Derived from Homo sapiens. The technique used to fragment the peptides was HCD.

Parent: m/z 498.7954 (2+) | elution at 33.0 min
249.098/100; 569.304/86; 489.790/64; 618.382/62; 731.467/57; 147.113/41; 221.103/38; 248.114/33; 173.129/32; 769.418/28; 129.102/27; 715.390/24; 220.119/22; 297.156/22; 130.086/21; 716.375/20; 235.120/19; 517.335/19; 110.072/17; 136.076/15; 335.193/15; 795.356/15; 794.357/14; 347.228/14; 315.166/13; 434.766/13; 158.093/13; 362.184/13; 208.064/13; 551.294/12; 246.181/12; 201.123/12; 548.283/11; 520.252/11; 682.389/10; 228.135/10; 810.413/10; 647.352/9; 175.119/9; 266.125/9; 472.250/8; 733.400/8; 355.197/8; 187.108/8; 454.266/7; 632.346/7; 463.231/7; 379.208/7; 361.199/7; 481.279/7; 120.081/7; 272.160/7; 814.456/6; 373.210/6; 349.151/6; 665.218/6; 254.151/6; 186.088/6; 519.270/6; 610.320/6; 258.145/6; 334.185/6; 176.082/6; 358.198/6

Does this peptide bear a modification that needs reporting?
No modifications to list.

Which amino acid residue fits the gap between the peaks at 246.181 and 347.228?
A gap of 101.047 fits threonine (T), residue mass 101.048.

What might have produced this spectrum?
QHITGLTVK
Reliability: confident
Close rivals: -

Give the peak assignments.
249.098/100 [b2-17]; 569.304/86 [?]; 489.790/64 [parent-18^2]; 618.382/62 [y6]; 731.467/57 [y7]; 147.113/41 [y1]; 221.103/38 [?]; 248.114/33 [b2-18]; 173.129/32 [internal-TV-28]; 769.418/28 [?]; 129.102/27 [y1-18]; 715.390/24 [?]; 220.119/22 [?]; 297.156/22 [?]; 130.086/21 [y1-17]; 716.375/20 [?]; 235.120/19 [?]; 517.335/19 [y5]; 110.072/17 [Imm-H]; 136.076/15 [?]; 335.193/15 [?]; 795.356/15 [?]; 794.357/14 [?]; 347.228/14 [y3]; 315.166/13 [?]; 434.766/13 [y8^2]; 158.093/13 [?]; 362.184/13 [b3-17]; 208.064/13 [?]; 551.294/12 [?]; 246.181/12 [y2]; 201.123/12 [internal-TV]; 548.283/11 [?]; 520.252/11 [b5-17]; 682.389/10 [?]; 228.135/10 [?]; 810.413/10 [?]; 647.352/9 [?]; 175.119/9 [?]; 266.125/9 [b2]; 472.250/8 [?]; 733.400/8 [b7-18]; 355.197/8 [?]; 187.108/8 [?]; 454.266/7 [?]; 632.346/7 [b6-18]; 463.231/7 [b4-17]; 379.208/7 [b3]; 361.199/7 [b3-18]; 481.279/7 [?]; 120.081/7 [?]; 272.160/7 [internal-ITG]; 814.456/6 [?]; 373.210/6 [internal-TGLT]; 349.151/6 [?]; 665.218/6 [?]; 254.151/6 [internal-ITG-18]; 186.088/6 [?]; 519.270/6 [b5-18]; 610.320/6 [?]; 258.145/6 [?]; 334.185/6 [?]; 176.082/6 [?]; 358.198/6 [?]

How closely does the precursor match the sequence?
theoretical_mz=498.7955; error=-0.1 ppm.

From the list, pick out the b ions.
b2 and b3.

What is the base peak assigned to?
The peak at m/z 249.098 is the ion b2-17, which here means the first 2 residues (QH), charge 1+ after loss of ammonia.